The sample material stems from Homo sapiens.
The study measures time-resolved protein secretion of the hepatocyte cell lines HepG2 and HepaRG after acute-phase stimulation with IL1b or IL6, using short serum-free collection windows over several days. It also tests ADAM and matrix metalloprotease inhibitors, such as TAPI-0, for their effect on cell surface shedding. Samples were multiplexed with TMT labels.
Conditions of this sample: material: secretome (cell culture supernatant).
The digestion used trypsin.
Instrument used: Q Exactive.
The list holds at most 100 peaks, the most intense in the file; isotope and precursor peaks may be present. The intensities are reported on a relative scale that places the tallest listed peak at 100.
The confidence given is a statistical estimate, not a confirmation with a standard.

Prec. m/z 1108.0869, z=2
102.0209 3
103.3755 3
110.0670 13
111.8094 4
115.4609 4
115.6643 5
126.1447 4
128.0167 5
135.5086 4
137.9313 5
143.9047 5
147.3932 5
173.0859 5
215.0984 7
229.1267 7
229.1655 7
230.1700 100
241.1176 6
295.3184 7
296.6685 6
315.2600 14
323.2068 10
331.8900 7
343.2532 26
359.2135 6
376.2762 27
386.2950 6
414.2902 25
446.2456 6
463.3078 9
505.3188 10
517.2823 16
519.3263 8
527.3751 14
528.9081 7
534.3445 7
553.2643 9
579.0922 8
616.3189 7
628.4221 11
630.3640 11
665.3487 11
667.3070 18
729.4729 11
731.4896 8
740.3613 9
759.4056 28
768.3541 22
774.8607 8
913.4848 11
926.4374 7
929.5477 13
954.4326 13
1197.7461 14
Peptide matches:
#1 (tmt)-YC(cam)NTWPVAISM(ox)LASK(tmt) [99%]
Mods: a TMT 6/10/11-plex tag on the N-terminus, carbamidomethylation on C2, oxidation on M11 and a TMT 6/10/11-plex tag on K15
Calculated monoisotopic mass: 2214.1583 Da
Mass error: +0.4 ppm
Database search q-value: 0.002
Protein's organism: Homo sapiens
Neutral mass: 2214.159 Da
Identified fragments: cleaved tag (230.1700) | y1 (376.2762) | b4 (768.3541) | b3 (667.3070) | y10-CH4SO (1197.7461) | b5 (954.4326) | a4 (740.3613) | b2 (553.2643) | y2 (463.3078) | a5 (926.4374) | y3 (534.3445)